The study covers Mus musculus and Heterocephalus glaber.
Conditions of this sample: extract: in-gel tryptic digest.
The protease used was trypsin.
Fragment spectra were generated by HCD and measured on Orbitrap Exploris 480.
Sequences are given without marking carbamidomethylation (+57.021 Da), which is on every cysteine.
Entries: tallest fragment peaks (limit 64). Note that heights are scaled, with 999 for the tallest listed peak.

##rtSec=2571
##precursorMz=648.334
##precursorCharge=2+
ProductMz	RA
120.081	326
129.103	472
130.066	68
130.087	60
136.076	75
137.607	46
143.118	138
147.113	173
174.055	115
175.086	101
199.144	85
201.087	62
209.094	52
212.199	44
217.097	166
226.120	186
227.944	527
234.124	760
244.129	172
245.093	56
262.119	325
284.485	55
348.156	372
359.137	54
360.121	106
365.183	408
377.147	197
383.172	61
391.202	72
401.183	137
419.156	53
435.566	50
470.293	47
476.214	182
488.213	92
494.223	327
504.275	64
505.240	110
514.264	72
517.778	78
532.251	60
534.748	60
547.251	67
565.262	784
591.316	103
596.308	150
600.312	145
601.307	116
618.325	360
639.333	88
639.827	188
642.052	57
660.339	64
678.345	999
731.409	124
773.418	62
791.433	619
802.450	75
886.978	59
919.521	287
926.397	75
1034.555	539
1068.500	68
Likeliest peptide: NFDKILAEW(diox)K
Confidence: 90%
Theoretical neutral mass: 1294.6558 Da | Share of listed intensity explained: 77% | Backbone bonds with an ion: 9 of 9 | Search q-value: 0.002 | Precursor neutral mass: 1294.653 Da | Order not fixed by the main ion series: none
Explained peaks:
120.081  imm. F
129.103  y1-H2O
130.087  y1-NH3
147.113  y1
201.087  int. AE
234.124  a2
244.129  int. DK
245.093  b2-NH3
262.119  b2
348.156  y2-NH3
359.137  b3-H2O
360.121  b3-NH3
365.183  y2
377.147  b3
419.156  int. AEW(diox)
476.214  y3-H2O
488.213  b4-NH3
494.223  y3
505.240  b4
517.778  y8++
547.251  y4-H2O
565.262  y4
591.316  y9++
600.312  b5-H2O
601.307  b5-NH3
618.325  b5
639.333  p-H2O++
639.827  p-NH3++
660.339  y5-H2O
678.345  y5
731.409  b6
773.418  y6-H2O
791.433  y6
802.450  b7
919.521  y7
1034.555  y8